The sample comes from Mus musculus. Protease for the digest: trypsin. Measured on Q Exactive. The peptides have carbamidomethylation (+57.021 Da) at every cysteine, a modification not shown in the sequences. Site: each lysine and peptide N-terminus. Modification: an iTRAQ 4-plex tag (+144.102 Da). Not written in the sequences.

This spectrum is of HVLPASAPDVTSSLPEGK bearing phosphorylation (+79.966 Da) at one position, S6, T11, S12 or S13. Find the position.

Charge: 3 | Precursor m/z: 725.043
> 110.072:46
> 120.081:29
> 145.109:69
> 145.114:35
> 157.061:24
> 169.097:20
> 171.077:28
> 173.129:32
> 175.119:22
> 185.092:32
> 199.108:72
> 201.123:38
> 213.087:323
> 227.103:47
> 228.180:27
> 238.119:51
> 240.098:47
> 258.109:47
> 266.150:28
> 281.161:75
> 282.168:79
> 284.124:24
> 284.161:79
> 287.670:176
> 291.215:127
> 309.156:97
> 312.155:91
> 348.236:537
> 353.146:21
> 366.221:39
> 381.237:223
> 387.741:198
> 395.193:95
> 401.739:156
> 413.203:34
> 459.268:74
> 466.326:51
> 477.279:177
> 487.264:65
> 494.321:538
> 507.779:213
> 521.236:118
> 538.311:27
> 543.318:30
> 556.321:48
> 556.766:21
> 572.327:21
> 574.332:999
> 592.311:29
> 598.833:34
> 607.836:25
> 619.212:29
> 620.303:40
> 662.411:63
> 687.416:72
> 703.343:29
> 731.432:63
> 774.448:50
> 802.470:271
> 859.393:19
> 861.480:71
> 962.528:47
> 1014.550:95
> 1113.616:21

There is a fit between b9^2 at 556.766 and y8 at 962.528 and S6, and none between b9^2 at 556.766 and y8 at 962.528 and T11. A fit to b9^2 at 556.766, y7 at 861.480 and y8 at 962.528 is obtained with S6 and not with S12. y6 at 774.448, y7 at 861.480 and y8 at 962.528 can be matched with the modification on S6, but not with it on S13. Modification site S6, peptide HVLPAS(ph)APDVTSSLPEGK.

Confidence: confident, 99%
Interpreted peaks:
110.07  immonium H
145.11  intact tag
169.10  int(PA)
173.13  int(VT-CO)
185.09  int(PD-CO)
199.11  int(PE-CO)
201.12  int(VT)
213.09  int(PD)
227.10  int(PE)
282.17  b1
284.12  int(APD)
287.67  y4^2
291.22  y1
312.16  int(PDV)
348.24  y2
366.22  b6-H3PO4^2
381.24  b2
401.74  b7-H3PO4^2
413.20  int(PDVT)
459.27  y3-H2O
466.33  a3
477.28  y3
494.32  b3
507.78  b9-H3PO4^2
556.32  y4-H2O
556.77  b9^2
574.33  y4
607.84  b11-H3PO4^2
619.21  int(PAS(ph)APD)
662.41  b5
687.42  y5
731.43  b6-H3PO4
774.45  y6
802.47  b7-H3PO4
861.48  y7
962.53  y8
1014.55  b9-H3PO4
1113.62  b10-H3PO4